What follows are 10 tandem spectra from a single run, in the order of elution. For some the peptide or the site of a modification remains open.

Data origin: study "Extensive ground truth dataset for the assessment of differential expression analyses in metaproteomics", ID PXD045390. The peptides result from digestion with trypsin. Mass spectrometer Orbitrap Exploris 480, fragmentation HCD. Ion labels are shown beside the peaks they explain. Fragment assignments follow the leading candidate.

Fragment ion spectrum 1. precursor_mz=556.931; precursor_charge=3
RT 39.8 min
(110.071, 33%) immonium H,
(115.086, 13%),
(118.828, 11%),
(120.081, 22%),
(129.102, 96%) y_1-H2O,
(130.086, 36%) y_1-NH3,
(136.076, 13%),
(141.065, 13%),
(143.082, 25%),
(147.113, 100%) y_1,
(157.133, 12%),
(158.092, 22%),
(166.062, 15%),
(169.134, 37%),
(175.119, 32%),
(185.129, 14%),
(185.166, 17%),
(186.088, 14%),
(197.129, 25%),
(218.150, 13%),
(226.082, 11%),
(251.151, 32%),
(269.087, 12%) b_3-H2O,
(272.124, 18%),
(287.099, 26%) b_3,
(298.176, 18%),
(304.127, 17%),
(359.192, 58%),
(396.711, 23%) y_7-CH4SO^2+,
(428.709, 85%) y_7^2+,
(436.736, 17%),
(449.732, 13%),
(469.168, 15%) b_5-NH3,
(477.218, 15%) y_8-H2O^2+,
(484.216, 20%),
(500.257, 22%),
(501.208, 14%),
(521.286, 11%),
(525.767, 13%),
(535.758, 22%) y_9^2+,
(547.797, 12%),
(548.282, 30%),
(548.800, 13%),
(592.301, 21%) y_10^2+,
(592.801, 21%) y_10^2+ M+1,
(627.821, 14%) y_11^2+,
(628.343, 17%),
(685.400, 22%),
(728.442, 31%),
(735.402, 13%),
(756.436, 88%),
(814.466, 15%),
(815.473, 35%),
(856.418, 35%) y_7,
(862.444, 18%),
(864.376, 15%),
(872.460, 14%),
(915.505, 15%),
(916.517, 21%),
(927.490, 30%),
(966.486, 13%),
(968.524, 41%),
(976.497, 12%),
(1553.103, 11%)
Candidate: DGNQALVDPM[Oxidation]GHDRK 90%
Modifications: oxidation on M10; Residues the ladder does not order: D1-N3, V7-D8, P9-R14

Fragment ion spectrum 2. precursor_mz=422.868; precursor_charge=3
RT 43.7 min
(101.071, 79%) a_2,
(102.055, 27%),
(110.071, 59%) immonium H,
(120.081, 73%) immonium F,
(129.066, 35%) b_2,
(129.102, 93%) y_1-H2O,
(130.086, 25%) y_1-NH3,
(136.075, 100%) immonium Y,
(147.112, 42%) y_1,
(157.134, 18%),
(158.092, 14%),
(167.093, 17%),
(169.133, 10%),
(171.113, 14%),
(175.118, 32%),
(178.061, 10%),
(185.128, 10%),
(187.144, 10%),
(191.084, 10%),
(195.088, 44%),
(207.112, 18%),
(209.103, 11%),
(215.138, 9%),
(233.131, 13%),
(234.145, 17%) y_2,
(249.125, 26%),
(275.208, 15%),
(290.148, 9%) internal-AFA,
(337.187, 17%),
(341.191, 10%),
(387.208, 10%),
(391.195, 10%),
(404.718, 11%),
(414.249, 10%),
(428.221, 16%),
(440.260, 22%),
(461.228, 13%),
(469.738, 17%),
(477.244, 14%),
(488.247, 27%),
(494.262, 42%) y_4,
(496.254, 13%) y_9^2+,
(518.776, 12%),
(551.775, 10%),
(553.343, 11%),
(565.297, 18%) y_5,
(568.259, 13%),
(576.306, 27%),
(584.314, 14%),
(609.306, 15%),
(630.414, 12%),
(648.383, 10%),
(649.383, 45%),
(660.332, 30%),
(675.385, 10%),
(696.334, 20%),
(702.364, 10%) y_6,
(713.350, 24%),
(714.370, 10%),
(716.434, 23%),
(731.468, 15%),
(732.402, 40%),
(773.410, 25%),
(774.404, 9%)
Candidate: GAM[Oxidation]AFAHAPYSK 99%
Modifications: oxidation on M3; Residues the ladder does not order: G1-A2, A4-A6, P9-Y10

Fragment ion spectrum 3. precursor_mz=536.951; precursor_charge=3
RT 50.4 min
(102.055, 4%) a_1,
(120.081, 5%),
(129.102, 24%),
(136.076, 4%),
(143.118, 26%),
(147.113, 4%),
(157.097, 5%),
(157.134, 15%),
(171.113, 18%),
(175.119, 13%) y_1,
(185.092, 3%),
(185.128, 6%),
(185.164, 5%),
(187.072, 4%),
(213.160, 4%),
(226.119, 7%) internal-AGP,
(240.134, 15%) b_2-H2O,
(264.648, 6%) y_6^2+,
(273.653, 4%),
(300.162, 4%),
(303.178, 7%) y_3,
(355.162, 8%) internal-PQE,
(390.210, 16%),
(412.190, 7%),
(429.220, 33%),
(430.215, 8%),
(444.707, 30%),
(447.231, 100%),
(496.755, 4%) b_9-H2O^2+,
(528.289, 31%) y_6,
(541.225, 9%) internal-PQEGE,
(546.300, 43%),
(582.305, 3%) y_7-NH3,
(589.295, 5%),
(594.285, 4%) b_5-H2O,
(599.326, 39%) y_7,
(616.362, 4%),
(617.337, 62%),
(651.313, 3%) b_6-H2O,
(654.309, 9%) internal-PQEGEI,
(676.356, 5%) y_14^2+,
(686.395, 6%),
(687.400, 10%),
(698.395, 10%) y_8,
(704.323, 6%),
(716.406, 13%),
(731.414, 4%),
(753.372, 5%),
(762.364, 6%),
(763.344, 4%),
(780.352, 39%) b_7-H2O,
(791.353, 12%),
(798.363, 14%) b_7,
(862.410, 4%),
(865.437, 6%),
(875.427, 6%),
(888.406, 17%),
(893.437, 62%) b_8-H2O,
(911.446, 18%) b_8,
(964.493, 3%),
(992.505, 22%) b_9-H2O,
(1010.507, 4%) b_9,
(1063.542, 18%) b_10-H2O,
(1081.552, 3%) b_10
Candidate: EKPQEGEIVAAGPGAR 65%; EKPQEGEVIAAGPGAR 5%

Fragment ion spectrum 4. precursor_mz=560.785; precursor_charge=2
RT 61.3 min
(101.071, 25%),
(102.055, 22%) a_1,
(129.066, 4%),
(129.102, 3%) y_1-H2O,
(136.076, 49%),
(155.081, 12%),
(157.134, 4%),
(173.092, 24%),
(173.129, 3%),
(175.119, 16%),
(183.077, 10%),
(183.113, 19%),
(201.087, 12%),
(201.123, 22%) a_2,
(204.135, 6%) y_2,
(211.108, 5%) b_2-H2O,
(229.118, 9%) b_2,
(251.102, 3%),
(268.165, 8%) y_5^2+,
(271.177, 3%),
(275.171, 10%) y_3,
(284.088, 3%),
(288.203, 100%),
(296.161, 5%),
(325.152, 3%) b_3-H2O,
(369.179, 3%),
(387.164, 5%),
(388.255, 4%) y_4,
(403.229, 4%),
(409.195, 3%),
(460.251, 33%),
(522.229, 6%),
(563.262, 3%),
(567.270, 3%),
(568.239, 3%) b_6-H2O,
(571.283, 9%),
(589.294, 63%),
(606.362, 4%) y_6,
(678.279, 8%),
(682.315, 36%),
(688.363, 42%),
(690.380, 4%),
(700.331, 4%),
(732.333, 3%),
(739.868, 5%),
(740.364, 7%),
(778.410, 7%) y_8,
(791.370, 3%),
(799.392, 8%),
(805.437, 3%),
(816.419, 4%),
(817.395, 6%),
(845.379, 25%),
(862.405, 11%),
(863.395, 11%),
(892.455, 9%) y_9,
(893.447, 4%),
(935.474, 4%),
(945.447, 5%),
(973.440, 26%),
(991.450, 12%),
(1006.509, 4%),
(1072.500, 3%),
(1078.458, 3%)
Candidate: EVNGDAFIAGK 90%
Modifications: none; Residues the ladder does not order: E1-V2, G4-D5, G10-K11
Looks chimeric with: EAIDRDYQVEGDLR (3+), giving 175.119 = y_1; 201.087 = b_2; 288.203 = y_2; 403.229 = y_3; 460.251 = y_4; 589.294 = y_5; 688.363 = y_6; 700.331 = b_6; 816.419 = y_7; 863.395 = b_7; 991.450 = b_8

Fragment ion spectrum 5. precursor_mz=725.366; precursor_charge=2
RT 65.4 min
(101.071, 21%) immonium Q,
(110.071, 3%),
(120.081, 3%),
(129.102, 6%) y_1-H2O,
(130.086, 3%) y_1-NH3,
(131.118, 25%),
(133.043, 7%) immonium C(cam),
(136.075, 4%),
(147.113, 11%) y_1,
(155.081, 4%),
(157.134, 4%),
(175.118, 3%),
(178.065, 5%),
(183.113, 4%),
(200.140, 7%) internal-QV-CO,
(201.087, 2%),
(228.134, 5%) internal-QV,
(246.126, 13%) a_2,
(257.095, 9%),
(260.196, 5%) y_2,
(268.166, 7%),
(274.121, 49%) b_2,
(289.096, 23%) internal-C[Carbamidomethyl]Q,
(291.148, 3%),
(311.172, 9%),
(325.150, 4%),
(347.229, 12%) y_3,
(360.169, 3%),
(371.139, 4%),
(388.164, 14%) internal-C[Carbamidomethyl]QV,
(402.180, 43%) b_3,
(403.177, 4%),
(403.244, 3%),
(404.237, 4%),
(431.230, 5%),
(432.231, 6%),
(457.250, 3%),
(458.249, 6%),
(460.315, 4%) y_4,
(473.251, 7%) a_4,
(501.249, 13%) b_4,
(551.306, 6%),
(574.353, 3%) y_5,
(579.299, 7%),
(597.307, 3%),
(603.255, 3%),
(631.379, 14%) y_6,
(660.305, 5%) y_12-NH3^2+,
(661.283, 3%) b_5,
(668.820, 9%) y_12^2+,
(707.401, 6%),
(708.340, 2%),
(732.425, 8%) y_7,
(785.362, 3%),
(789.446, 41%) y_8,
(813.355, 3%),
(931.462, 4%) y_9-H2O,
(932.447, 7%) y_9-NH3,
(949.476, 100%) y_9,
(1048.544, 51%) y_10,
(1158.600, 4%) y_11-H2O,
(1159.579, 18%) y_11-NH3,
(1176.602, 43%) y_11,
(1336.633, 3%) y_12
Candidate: IC[Carbamidomethyl]QVC[Carbamidomethyl]GTGNLSLK 99%
Modifications: carbamidomethylation on C2 and carbamidomethylation on C5; Residues the ladder does not order: none

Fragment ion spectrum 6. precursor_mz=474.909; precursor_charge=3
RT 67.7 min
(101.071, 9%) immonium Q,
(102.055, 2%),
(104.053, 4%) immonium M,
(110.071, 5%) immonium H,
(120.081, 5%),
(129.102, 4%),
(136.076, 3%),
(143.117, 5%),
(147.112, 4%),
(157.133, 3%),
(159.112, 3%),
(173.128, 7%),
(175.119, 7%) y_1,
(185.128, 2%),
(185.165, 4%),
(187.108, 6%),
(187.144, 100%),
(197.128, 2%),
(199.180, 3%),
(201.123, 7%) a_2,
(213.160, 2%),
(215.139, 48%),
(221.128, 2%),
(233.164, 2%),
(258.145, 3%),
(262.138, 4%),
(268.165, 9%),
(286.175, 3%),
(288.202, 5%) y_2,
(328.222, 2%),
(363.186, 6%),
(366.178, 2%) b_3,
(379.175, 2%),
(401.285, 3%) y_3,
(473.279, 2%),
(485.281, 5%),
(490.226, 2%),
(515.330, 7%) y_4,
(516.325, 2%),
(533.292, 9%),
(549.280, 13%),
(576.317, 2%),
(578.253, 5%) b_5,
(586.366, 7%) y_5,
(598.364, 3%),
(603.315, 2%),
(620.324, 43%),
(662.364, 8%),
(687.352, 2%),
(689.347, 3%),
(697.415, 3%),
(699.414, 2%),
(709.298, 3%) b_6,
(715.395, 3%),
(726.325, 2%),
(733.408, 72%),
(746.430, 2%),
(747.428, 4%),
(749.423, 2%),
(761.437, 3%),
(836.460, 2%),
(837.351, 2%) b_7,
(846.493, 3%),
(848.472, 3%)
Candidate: LDHPDMQANLLR 90%
Modifications: none; Residues the ladder does not order: L1-H3, P4-D5
Looks chimeric with: VSVIGIGM[Oxidation]R (2+), giving 187.108 = b_2; 286.175 = b_3; 379.175 = y_3; 549.280 = y_5; 662.364 = y_6; 761.437 = y_7

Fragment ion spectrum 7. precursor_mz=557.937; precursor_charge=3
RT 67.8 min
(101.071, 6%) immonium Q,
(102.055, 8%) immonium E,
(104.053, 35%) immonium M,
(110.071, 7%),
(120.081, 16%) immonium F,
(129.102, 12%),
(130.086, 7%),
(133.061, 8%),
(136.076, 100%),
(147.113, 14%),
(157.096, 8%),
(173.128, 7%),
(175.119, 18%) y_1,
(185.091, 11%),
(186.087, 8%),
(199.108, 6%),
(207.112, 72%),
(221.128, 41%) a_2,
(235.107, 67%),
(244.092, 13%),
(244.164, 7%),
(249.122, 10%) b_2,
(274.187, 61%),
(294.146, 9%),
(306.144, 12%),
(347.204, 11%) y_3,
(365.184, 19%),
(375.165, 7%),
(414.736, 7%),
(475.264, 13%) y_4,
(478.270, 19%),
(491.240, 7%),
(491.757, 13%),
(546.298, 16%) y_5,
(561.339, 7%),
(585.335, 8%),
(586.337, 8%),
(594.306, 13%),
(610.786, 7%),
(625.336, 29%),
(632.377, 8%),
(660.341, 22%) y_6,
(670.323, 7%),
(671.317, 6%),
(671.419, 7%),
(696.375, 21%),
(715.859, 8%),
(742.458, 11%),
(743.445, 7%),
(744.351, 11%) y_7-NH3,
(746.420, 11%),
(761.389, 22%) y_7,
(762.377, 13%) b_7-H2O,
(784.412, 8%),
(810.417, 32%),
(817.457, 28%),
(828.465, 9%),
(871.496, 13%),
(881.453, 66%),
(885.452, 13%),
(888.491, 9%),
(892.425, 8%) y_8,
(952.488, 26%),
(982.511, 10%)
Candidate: TFTTVETMTNAQTAR 99%
Modifications: none; Residues the ladder does not order: T1-F2, T3-T7, T13-A14
Looks chimeric with: YAANAFLAM[Oxidation]K (2+), giving 147.113 = y_1; 235.107 = b_2; 294.146 = y_2; 306.144 = b_3; 365.184 = y_3; 478.270 = y_4; 625.336 = y_5; 696.375 = y_6; 810.417 = y_7; 881.453 = y_8; 952.488 = y_9

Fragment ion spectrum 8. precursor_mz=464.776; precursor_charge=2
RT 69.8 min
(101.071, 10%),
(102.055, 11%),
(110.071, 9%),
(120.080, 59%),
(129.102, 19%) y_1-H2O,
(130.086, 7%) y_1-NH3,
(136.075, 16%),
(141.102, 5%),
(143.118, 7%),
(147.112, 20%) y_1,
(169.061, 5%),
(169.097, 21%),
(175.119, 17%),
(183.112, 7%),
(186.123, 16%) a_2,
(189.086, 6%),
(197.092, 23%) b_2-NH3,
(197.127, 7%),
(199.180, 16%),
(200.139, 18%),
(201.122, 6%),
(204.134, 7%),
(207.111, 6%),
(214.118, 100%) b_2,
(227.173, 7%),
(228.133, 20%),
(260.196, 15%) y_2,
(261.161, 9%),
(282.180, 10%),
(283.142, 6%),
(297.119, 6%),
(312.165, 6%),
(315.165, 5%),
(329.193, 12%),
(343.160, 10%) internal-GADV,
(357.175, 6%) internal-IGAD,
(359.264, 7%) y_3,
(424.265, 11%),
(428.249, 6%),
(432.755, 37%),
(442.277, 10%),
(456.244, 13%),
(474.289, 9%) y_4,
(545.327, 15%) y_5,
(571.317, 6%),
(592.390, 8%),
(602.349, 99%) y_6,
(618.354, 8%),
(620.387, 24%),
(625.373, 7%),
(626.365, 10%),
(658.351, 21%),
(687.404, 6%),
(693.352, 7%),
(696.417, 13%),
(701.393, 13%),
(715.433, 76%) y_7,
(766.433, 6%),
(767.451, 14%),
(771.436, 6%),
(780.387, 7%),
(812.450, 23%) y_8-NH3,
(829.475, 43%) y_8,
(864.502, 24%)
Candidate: VNIGADVLK 99%
Modifications: none; Residues the ladder does not order: none
Looks chimeric with: GGILSTPAASHIIR (3+), giving 175.119 = y_1; 228.133 = b_3; 428.249 = b_5; 625.373 = y_5; 696.417 = y_6; 767.451 = y_7; 864.502 = y_8

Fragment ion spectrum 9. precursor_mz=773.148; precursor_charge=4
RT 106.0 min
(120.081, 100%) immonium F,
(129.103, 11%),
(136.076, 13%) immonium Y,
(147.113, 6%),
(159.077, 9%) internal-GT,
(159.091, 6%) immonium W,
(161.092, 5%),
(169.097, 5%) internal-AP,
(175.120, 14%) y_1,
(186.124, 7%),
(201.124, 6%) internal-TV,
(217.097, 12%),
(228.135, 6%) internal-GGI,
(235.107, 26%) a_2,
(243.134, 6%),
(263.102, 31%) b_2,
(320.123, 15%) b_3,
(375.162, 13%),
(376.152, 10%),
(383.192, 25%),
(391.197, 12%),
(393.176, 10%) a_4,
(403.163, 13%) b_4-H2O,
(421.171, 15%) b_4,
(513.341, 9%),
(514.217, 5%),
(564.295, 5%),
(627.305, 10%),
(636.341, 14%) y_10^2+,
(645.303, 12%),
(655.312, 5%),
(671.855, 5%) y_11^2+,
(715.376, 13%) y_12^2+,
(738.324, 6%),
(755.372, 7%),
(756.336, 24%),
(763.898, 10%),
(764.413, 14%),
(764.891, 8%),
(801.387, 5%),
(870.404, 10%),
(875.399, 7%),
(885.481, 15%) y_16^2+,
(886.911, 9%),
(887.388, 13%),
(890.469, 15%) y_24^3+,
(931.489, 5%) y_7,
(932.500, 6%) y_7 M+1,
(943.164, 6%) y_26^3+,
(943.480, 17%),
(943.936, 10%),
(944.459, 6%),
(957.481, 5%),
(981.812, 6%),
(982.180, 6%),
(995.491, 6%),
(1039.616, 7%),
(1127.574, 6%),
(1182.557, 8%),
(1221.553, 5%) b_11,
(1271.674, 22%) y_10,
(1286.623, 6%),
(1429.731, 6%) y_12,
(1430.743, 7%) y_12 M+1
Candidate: FDGTPYRPGETVGGIISAPDKESWQLIR 90%
Modifications: none; Residues the ladder does not order: F1-D2, P5-T11, G13-I16, P19-K21, E22-I27

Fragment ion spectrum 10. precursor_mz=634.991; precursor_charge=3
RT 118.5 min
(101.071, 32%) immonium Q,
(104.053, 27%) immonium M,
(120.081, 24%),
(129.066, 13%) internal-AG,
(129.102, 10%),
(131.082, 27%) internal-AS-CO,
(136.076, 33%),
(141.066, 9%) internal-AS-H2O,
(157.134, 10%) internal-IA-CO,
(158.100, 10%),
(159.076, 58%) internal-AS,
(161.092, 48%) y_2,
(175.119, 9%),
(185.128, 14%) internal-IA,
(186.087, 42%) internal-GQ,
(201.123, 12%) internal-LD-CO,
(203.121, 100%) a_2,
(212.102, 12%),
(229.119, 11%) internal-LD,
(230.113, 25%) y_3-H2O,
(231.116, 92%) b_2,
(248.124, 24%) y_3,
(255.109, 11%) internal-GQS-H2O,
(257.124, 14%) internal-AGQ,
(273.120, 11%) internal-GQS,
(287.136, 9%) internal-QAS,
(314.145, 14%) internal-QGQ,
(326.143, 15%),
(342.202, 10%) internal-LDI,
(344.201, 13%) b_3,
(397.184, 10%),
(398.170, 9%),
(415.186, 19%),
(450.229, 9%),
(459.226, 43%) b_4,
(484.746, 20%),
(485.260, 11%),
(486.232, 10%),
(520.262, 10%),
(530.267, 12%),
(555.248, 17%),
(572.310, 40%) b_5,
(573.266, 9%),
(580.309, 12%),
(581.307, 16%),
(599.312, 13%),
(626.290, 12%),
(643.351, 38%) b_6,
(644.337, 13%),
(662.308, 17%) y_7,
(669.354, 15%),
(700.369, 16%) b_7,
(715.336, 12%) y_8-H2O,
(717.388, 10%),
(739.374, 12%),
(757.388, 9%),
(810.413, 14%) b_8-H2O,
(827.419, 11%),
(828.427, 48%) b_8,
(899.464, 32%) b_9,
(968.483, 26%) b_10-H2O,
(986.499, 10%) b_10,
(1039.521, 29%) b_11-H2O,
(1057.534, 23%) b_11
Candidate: MVLDIAGQASALATQGQSAA 99%
Modifications: none; Protein match: alcohol dehydrogenase (adhA, Q1M8J4); Residues the ladder does not order: M1-V2, L12-A13, T14-Q17